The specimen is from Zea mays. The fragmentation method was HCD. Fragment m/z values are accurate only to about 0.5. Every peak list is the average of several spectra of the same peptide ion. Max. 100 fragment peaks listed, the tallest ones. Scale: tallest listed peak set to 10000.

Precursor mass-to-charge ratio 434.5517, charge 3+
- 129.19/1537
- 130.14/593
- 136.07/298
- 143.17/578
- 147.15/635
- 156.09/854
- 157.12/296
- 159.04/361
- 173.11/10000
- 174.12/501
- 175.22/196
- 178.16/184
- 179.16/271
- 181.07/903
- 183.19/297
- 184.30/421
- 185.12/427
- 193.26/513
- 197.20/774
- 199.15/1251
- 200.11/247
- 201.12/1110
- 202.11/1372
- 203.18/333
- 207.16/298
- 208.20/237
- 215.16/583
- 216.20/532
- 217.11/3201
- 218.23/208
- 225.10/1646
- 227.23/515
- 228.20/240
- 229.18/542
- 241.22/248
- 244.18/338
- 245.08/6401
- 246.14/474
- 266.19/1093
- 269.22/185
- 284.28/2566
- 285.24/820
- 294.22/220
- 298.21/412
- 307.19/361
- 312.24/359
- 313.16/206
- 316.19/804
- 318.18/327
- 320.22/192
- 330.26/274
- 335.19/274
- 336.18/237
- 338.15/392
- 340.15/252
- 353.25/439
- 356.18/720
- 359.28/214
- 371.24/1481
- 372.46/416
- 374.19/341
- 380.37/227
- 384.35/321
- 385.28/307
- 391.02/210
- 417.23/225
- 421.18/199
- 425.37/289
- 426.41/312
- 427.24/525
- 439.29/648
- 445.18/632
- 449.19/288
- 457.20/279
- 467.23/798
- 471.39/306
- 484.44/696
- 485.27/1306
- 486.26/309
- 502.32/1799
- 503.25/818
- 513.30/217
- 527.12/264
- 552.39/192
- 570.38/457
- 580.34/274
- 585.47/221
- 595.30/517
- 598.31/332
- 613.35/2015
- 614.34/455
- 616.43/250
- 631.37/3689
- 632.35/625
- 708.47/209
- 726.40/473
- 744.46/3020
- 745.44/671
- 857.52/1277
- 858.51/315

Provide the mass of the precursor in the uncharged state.
Take the m/z, subtract 1.00728, multiply what remains by 3, and you get 1300.633 Da.

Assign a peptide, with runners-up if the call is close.
SLDELIEMSHK
Reliability: 0.99
Alternative assignments: none in contention

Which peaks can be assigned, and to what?
- y1+, 147.15
- y2+, 284.28
- y3+, 371.24
- y4+, 502.32
- y5+, 631.37
- y6+, 744.46
- y7+, 857.52
- b2+, 201.12
- b4+, 445.18
- y1-H2O+, 129.19
- y2-H2O+, 266.19
- y3-H2O+, 353.25
- y5-H2O+, 613.35
- b2-H2O+, 183.19
- b3-H2O+, 298.21
- b4-H2O+, 427.24
- a2+, 173.11
- b3+ or y5++, 316.19
- y4+ M+1, 503.25
- y5+ M+1, 632.35
- y6+ M+1, 745.44
- y7+ M+1, 858.51

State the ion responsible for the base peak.
It is a2+ at m/z 173.11: the first 2 residues (SL), charge 1+, minus CO.

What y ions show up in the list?
y1, y2, y3, y4, y5, y6 and y7.

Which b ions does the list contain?
b2 and b4.

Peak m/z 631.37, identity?
What appears at m/z 631.37 is y5+, namely the last 5 residues (EMSHK), charge 1+.